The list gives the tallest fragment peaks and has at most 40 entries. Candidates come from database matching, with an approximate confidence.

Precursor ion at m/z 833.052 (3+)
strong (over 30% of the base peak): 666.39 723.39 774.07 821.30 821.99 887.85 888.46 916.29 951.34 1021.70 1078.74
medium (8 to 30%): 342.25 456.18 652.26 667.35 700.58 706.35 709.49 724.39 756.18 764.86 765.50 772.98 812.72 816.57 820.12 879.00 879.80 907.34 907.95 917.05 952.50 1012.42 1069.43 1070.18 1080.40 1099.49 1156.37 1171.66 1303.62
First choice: SVDEVHVADFGFNELDGPLNWH (prob. 99%)
Calculated monoisotopic mass: 2496.1346 Da
Cleavages seen: 9 of 21
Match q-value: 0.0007
Measured neutral mass: 2496.134 Da
Termini: one end was not made by the enzyme
Peak labels: 774.07 = b14++; 887.85 = b16++; 723.39 = y6+; 1078.74 = b20++; 1021.70 = b19++; 821.30 = b15-H2O++ or y7-NH3+; 666.39 = y5+; 916.29 = b17++ or y16++; 951.34 = y8+; 342.25 = y2+; 724.39 = y6+ isotope; 456.18 = y3+; 1099.49 = b10+; 1012.42 = b19-H2O++; 1069.43 = b20-H2O++; 709.49 = b13++; 1171.66 = b21++; 1303.62 = b12+; 1080.40 = y9+; 652.26 = b12++; 879.00 = b16-H2O++; 706.35 = y6-NH3+

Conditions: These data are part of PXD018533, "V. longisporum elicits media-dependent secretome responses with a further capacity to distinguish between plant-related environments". The sample was sourced from Verticillium longisporum. Recorded for this sample: strain: Vl43; material: culture supernatant (exoproteome); medium: simulated xylem medium; time: 4 days in test medium after 4 days pre-culture. Digestion enzyme: trypsin. Spectra were recorded on LTQ Orbitrap Velos using CID fragmentation. Fragment masses are of low resolution, good to about 0.5 m/z.